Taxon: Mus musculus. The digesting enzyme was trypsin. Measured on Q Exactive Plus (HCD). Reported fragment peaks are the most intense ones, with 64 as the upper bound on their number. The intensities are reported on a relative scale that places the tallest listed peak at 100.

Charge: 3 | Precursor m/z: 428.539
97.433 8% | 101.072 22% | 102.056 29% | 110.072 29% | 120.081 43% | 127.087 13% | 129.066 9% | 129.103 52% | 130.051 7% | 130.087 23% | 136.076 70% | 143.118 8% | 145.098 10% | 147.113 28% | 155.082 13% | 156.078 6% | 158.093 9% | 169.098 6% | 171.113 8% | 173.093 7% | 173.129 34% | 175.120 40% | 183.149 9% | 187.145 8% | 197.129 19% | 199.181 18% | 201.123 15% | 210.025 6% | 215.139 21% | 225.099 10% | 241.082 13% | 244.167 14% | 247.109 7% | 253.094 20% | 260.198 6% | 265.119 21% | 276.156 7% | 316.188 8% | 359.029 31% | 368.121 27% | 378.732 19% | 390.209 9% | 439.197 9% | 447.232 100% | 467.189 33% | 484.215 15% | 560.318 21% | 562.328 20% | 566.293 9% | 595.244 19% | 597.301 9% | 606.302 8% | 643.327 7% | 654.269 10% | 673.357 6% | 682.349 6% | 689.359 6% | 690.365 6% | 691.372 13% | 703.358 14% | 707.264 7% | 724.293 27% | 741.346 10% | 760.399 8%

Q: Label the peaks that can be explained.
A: 175.120: y1+, 390.209: y3+, 447.232: y4+, 560.318: y5+, 689.359: y6+, 253.094: b2+, 368.121: b3+, 467.189: b4+, 595.244: b5+, 724.293: b6+, 158.093: y1-NH3+, 707.264: b6-NH3+, 225.099: a2+, 439.197: a4+, 101.072: imm(Q), 102.056: imm(E), 110.072: imm(H)

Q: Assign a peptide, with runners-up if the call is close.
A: DHDVQELGSQR
Posterior probability: 0.99
Lower-ranked matches: -

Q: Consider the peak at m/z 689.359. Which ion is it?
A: m/z 689.359 is labelled y6+, which refers to the last 6 residues (ELGSQR), charge 1+.

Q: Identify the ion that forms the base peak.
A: The ion observed at m/z 447.232 is y4+. It represents the last 4 residues (GSQR), charge 1+.

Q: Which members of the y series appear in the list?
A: y1, y3, y4, y5 and y6.